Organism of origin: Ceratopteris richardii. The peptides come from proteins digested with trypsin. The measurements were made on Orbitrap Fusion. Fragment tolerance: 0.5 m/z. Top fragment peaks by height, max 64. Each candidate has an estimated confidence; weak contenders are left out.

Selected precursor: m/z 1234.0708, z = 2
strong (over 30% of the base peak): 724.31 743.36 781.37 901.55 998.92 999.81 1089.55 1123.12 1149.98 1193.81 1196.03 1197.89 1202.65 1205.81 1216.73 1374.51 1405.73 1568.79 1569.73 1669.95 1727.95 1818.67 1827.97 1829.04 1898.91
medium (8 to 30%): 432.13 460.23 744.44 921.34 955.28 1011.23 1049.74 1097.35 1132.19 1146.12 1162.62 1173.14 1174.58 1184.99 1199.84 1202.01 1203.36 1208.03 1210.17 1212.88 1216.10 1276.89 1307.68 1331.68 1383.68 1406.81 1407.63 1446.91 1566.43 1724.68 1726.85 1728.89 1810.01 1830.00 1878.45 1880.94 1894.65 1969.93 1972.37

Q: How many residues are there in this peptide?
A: 23 amino acid residues.

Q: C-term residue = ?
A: Lysine, symbol K.

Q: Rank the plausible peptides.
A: YGYNAATGTYEDLM[Oxidation]SAGIIDPTK, probability 0.99

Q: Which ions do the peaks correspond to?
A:
460.23	y4
724.31	b7-NH3
743.36	y7
781.37	b8-NH3
901.55	y9
1174.58	b11-NH3
1405.73	y13
1406.81	y13 M+1
1568.79	y14
1569.73	y14 M+1
1669.95	y15
1724.68	b16
1726.85	y16
1827.97	y17
1829.04	y17 M+1
1880.94	y18-H2O
1898.91	y18
1969.93	y19

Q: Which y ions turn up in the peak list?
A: y4, y7, y9, y13, y14, y15, y16, y17, y18 and y19.